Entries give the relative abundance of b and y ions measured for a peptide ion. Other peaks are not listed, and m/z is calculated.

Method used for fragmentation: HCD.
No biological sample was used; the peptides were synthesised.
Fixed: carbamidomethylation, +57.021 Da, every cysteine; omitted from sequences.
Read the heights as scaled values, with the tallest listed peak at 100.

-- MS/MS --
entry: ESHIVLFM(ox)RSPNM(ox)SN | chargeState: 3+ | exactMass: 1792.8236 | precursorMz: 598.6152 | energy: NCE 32
# Ion m/z	Relative	Annotation
133.061	100	y1
220.093	55	y2
340.192	2	b6^2+
354.141	100	b3
367.128	7	y3
467.225	64	b4
565.295	13	b9^2+
566.293	57	b5
578.224	6	y5
608.811	25	b10^2+
657.337	8	b11^2+
665.256	5	y6
679.377	38	b6
714.359	83	b12^2+
787.876	14	b13^2+
821.357	6	y7
826.446	10	b7
831.392	3	b14^2+
968.392	3	y8
973.481	3	b8
1129.582	3	b9
1216.614	4	b10

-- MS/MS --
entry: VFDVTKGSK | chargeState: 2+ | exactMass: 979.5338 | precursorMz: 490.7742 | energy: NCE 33
# Ion m/z	Relative	Annotation
147.113	30	y1
234.145	6	y2
247.144	14	b2
291.166	14	y3
362.171	16	b3
367.706	3	y7^2+
374.205	1	b7^2+
419.261	14	y4
441.240	22	y8^2+
520.309	30	y5
619.377	27	y6
734.404	100	y7
881.473	44	y8

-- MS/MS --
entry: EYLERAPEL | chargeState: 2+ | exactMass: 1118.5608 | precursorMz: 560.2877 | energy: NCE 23
# Ion m/z	Relative	Annotation
132.102	48	y1
261.145	2	y2
293.113	37	b2
346.174	2	b5^2+
358.197	65	y3
381.693	2	b6^2+
406.197	8	b3
414.235	25	y7^2+
429.234	14	y4
430.219	6	b7^2+
494.740	13	b8^2+
585.336	38	y5
691.341	8	b5
714.378	68	y6
762.378	23	b6
827.462	100	y7
988.473	12	b8

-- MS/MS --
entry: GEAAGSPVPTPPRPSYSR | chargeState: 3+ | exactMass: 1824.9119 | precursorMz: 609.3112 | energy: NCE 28
# Ion m/z	Relative	Annotation
175.119	1	y1
187.071	18	b2
258.108	24	b3
329.146	5	b4
386.167	2	b5
473.199	5	b6
480.257	4	y8^2+
579.307	28	y10^2+
609.317	11	b13^2+
628.841	3	y11^2+
677.367	100	y12^2+
720.883	17	y13^2+
749.394	61	y14^2+
784.913	24	y15^2+
820.431	16	y16^2+

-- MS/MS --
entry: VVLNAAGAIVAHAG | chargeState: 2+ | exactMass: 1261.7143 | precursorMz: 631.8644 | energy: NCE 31
# Ion m/z	Relative	Annotation
147.076	2	y2
199.144	100	b2
284.135	42	y3
312.228	18	b3
355.172	32	y4
426.271	10	b4
454.241	30	y5
497.308	14	b5
532.796	4	y12^2+
567.325	19	y6
568.345	7	b6
594.348	3	b13^2+
638.362	11	y7
695.383	66	y8
766.421	61	y9
837.458	39	y10
951.501	45	y11
1064.585	35	y12
1163.653	3	y13

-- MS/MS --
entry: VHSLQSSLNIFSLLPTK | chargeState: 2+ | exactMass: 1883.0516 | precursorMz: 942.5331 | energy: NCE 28
# Ion m/z	Relative	Annotation
147.113	5	y1
237.135	100	b2
248.160	4	y2
324.167	38	b3
345.213	100	y3
437.251	15	b4
458.297	22	y4
540.296	4	b10^2+
565.309	28	b5
571.381	6	y5
652.341	10	b6
657.346	5	b12^2+
658.413	11	y6
739.373	6	b7
805.482	13	y7
824.469	1	y15^2+
852.457	7	b8
892.999	35	y16^2+
918.566	5	y8
966.500	8	b9
1032.609	13	y9
1079.584	14	b10
1145.693	8	y10
1226.653	8	b11
1232.725	16	y11
1313.685	5	b12
1319.757	35	y12
1426.769	10	b13
1447.816	24	y13
1539.853	27	b14
1560.900	14	y14
1647.932	39	y15

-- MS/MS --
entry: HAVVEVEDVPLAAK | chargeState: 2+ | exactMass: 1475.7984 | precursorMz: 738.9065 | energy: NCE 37
# Ion m/z	Relative	Annotation
147.113	13	y1
209.103	100	b2
218.150	15	y2
289.187	23	y3
308.172	35	b3
382.701	2	b7^2+
402.271	4	y4
407.240	14	b4
440.214	2	b8^2+
489.748	2	b9^2+
499.324	72	y5
536.283	17	b5
538.275	1	b10^2+
598.392	12	y6
635.351	11	b6
713.419	4	y7
764.394	4	b7
842.462	4	y8
879.421	28	b8
941.530	4	y9
978.489	15	b9
1070.573	4	y10
1169.641	4	y11
1268.710	3	y12
1339.747	1	y13

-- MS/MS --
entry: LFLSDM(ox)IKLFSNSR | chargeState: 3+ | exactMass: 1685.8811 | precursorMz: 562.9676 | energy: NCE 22
# Ion m/z	Relative	Annotation
261.160	23	b2
374.244	2	b3
463.226	1	y4
556.300	1	y9^2+
610.294	1	y5
613.814	3	y10^2+
657.330	25	y11^2+
713.872	100	y12^2+
723.378	1	y6
787.406	19	y13^2+

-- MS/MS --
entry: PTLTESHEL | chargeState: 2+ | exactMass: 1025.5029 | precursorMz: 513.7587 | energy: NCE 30
# Ion m/z	Relative	Annotation
132.102	9	y1
199.108	78	b2
261.145	6	y2
312.192	9	b3
358.167	4	y6^2+
383.690	45	b7^2+
398.203	27	y3
413.239	8	b4
448.211	66	b8^2+
485.235	27	y4
542.282	3	b5
614.278	21	y5
629.314	8	b6
715.326	86	y6
766.373	9	b7
828.410	100	y7
929.457	89	y8

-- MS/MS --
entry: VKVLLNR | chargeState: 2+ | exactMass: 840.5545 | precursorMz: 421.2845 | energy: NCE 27
# Ion m/z	Relative	Annotation
175.119	2	y1
228.171	17	b2
289.162	2	y2
327.239	7	b3
371.750	26	y6^2+
402.246	10	y3
515.330	35	y4
614.398	100	y5
742.493	5	y6

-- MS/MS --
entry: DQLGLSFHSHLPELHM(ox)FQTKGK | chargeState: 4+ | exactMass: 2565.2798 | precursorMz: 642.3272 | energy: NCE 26
# Ion m/z	Relative	Annotation
147.113	4	y1
204.134	3	y2
244.093	56	b2
357.177	8	b3
414.198	3	b4
428.223	1	y7^2+
553.295	8	y9^2+
617.816	4	y10^2+
618.312	3	b11^2+
651.665	4	y16^3+
666.342	11	y11^2+
666.838	10	b12^2+
680.676	14	y17^3+
718.370	13	y18^3+
722.884	4	y12^2+
731.360	8	b13^2+
737.377	86	y19^3+
775.072	100	y20^3+
807.399	1	b21^3+
817.758	8	y21^3+
834.930	4	y14^2+
855.439	3	y7
903.459	3	y15^2+
992.498	3	y8
1020.510	1	y17^2+

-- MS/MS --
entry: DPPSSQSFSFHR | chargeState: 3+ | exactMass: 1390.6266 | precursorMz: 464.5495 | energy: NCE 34
# Ion m/z	Relative	Annotation
156.593	3	y2^2+
175.119	100	y1
213.087	42	b2
230.127	4	y3^2+
273.643	8	y4^2+
310.140	6	b3
312.178	28	y2
390.693	4	y6^2+
397.172	3	b4
454.722	3	y7^2+
459.246	34	y3
498.238	16	y8^2+
541.754	18	y9^2+
546.278	74	y4
590.281	58	y10^2+
638.807	2	y11^2+
693.347	25	y5
699.294	4	b7
780.379	45	y6
908.437	10	y7
995.469	21	y8
1082.501	25	y9